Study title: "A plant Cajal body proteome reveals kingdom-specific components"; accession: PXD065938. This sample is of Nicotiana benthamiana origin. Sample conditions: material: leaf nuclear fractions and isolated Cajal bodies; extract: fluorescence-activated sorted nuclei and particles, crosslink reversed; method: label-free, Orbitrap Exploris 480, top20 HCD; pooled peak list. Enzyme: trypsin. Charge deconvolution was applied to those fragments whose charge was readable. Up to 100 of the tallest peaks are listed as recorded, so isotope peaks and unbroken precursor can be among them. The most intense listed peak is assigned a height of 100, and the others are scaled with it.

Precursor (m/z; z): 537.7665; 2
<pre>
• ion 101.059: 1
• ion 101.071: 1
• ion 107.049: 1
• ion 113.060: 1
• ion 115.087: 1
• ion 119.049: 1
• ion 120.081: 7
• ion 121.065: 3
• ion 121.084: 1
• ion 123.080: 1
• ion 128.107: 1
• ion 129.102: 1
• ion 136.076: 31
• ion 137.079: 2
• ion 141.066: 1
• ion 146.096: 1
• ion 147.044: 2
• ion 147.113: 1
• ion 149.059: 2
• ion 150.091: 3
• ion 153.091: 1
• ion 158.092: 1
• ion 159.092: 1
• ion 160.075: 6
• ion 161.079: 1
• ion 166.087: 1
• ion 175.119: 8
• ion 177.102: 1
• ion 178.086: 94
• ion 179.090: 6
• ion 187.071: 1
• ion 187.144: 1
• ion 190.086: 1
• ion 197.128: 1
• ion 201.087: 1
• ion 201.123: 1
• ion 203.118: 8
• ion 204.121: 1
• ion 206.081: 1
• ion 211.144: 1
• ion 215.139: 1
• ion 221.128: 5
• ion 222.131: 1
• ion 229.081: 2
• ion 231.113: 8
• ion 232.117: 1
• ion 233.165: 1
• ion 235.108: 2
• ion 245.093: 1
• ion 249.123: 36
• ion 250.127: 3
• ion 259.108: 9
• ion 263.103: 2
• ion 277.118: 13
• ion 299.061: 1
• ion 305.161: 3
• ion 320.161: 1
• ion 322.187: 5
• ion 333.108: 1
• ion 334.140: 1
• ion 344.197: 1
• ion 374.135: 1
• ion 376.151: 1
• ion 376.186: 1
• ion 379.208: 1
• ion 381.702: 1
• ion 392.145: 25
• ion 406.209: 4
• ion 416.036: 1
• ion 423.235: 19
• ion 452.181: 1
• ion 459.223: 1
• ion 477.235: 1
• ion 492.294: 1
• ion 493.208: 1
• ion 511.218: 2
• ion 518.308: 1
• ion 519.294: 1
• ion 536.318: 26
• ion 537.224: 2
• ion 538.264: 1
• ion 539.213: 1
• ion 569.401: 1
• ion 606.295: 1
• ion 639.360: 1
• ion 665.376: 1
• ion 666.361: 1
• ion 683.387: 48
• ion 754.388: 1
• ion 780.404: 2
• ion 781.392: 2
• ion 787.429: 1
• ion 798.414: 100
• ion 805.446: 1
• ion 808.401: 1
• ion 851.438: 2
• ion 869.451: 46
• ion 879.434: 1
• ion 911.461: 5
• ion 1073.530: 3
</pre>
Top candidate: (ac)-YADFLTFR (80%)
Labelled peaks:
- 175.12: y1
- 322.19: y2
- 423.24: y3
- 683.39: y5
- 798.41: y6
- 869.45: y7
- 206.08: b1
- 277.12: b2
- 392.15: b3
- 158.09: y1-NH3
- 305.16: y2-NH3
- 406.21: y3-NH3
- 518.31: y4-H2O
- 519.29: y4-NH3
- 665.38: y5-H2O
- 666.36: y5-NH3
- 780.40: y6-H2O
- 781.39: y6-NH3
- 851.44: y7-H2O
- 259.11: b2-H2O
- 374.14: b3-H2O
- 178.09: a1
- 249.12: a2
- 187.07: int AD
- 187.14: int LT-CO
- 197.13: int LT-H2O
- 215.14: int LT
- 235.11: int DF-CO
- 263.10: int DF
- 334.14: int ADF
- 376.19: int DFL
- 477.24: int DFLT
- 120.08: imm F
- 136.08: imm Y
- 121.08: imm F+i
- 137.08: imm Y+i
- 179.09: a1+i
- 250.13: a2+i